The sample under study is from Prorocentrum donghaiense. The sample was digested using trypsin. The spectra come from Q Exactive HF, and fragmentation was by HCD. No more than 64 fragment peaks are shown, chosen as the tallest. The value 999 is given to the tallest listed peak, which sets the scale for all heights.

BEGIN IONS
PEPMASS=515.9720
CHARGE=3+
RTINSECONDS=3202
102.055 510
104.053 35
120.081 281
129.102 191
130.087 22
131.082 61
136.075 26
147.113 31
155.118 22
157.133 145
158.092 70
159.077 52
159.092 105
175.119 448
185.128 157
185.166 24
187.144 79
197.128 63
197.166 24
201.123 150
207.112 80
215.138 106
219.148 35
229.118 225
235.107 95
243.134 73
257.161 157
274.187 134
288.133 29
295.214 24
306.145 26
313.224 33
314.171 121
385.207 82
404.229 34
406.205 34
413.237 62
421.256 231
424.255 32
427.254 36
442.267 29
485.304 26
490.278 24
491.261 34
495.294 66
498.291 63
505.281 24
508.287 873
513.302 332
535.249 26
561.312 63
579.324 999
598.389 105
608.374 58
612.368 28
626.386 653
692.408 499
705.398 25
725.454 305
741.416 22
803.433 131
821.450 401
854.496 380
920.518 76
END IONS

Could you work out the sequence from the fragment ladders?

Precursor m/z 515.9720, charge 3+, neutral mass 1544.894 Da.

With water plus a proton (19.018) as the starting point, the y ladder from the C-terminus reads:
y1 175.119: +156.101 = R
y2 274.187: +99.068 = V
y3 421.256: +147.069 = F
y4 508.287: +87.031 = S
y5 579.324: +71.037 = A
y6 692.408: +113.084 = L/I
y7 821.450: +129.042 = E
y8 920.518: +99.068 = V
Final y -> MH+: 625.38 = a gap, left open

b ladder from the N-terminus, baseline proton = 1.007:
b 313.224: +312.217 = perhaps R + R
b 442.267: +129.043 = E
b 513.302: +71.035 = A
b 626.386: +113.084 = L/I
b 725.454: +99.068 = V
b 854.496: +129.042 = E

These singly charged ions give only part of the sequence: [312.217]EALVELASFVR. L is written for L/I.

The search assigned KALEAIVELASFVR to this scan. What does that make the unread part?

- KAL: calculated 312.216, observed 312.217
The whole peptide comes to 1544.893 Da, against 1544.894 measured.

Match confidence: very high, 99%
Matched peaks:
  102.06 immonium E
  120.08 immonium F
  131.08 int. AS-CO
  157.13 int. AL-CO
  158.09 y1-NH3
  159.08 int. AS
  175.12 y1
  185.13 int. AL
  201.12 int. VE-CO
  207.11 int. SF-CO
  215.14 int. LE-CO
  229.12 int. VE
  235.11 int. SF
  243.13 int. LE
  257.16 y2-NH3
  274.19 y2
  288.13 int. ASF-H2O
  295.21 b3-H2O
  306.15 int. ASF
  313.22 b3
  314.17 int. ALE
  385.21 int. ALEA
  404.23 y3-NH3
  413.24 int. EAIV
  421.26 y3
  424.26 b4-H2O
  427.25 int. LEAI
  442.27 b4
  485.30 a5
  490.28 y4-H2O
  491.26 y4-NH3
  495.29 b5-H2O
  508.29 y4
  513.30 b5
  561.31 y5-H2O
  579.32 y5
  598.39 a6
  608.37 b6-H2O
  626.39 b6
  692.41 y6
  725.45 b7
  803.43 y7-H2O
  821.45 y7
  854.50 b8
  920.52 y8